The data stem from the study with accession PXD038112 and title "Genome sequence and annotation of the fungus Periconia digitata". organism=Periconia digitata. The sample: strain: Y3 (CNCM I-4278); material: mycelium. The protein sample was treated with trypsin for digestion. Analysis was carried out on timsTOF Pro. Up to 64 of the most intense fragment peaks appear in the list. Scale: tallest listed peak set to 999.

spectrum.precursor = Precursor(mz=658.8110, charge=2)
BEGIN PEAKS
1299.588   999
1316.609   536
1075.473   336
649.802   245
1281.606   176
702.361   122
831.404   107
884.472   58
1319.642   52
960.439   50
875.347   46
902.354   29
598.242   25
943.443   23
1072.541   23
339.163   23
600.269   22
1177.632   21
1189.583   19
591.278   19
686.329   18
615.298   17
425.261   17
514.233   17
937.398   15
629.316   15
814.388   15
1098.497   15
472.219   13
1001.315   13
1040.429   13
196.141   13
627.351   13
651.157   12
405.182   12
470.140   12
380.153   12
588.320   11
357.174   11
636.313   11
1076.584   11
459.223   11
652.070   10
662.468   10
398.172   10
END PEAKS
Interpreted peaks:
339.163  b3-H2O
357.174  b3
425.261  y3
588.320  y4
649.802  parent-H2O²⁺
702.361  y5
831.404  y6
960.439  y7
1075.473  y8
1316.609  parent
Candidate sequences:
1) QIDEENYLHR 99%
Mods: none; Elemental formula: C56H85N17O20; Error: -6.2 ppm; Protein: PH domain-containing protein (PDIGIT_LOCUS12013, A0A9W4UPQ9); Location: 324-333; Protein's organism: Periconia digitata; Order not fixed by the main ion series: Q1-I2, L8-R10